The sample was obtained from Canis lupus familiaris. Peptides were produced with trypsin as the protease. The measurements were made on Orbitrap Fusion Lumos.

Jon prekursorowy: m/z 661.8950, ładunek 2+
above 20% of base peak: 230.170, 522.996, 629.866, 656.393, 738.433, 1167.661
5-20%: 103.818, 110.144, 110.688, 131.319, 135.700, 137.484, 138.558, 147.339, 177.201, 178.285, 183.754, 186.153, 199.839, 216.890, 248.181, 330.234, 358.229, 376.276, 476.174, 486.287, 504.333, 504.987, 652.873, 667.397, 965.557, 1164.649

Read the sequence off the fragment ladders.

At charge 2+, a precursor m/z of 661.8950 gives a neutral mass of 1321.775 Da.

The y ladder begins at 19.018 (water plus a proton) and is read from the C-terminus:
y1 376.276: +357.258 = K(+229.16)
y2 504.333: +128.057 = Q
y3 667.397: +163.064 = Y
y4 738.433: +71.036 = A
y6 965.557: +227.124 = possibly A + R, or L/I + N, or Q + V
MH+ minus the last y ion: 357.23 = Q with the terminal +229.16

From the N-terminus, the b series, with one proton (1.007) as its origin:
b1 358.229: +357.222 = Q with the terminal +229.16
b2 486.287: +128.058 = Q
b4 656.393: +170.106 = possibly A + V, or G + L/I
What remains between the final b ion and the whole peptide (MH+, less water)? 648.38 = residues left unassigned

b 486.287 plus y 738.433 differs from the neutral mass plus two protons by 99.07 = V

The peptide comes out as [TMT6plex]-QQVAYQK[TMT6plex], calculated mass 1321.776 Da.

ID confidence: 99%
Fragment annotation: 376.276 y1, 504.333 y2, 667.397 y3, 738.433 y4, 965.557 y6, 358.229 b1, 486.287 b2, 656.393 b4, 330.234 a1, 230.170 whole tag